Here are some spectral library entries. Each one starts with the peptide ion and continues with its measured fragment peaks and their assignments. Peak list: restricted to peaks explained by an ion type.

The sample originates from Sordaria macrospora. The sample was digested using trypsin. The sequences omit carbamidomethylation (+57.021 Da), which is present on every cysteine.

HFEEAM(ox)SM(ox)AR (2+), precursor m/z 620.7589
110.072 = 100 "immonium H"
120.081 = 4 "immonium F"
175.119 = 6 "y1"
229.130 = 1 "y2-NH3"
249.123 = 2 "internal FE-CO"
257.140 = 50 "a2"
277.118 = 5 "internal FE"
285.135 = 71 "b2"
396.167 = 21 "b3-H2O"
414.176 = 7 "b3"
416.224 = 1 "y4-CH4SO"
480.221 = 3 "y4"
515.228 = 2 "a4"
543.224 = 6 "b4"
563.260 = 2 "y5-CH4SO"
588.760 = 63 "p-CH4SO²⁺"
611.751 = 4 "p-H2O²⁺"
614.256 = 3 "b5"
634.301 = 10 "y6-CH4SO"
698.294 = 6 "y6"
763.343 = 16 "y7-CH4SO"
827.338 = 12 "y7"
892.384 = 64 "y8-CH4SO"
956.382 = 23 "y8"
1039.450 = 37 "y9-CH4SO"
1103.451 = 18 "y9"
Estimated confidence: 99%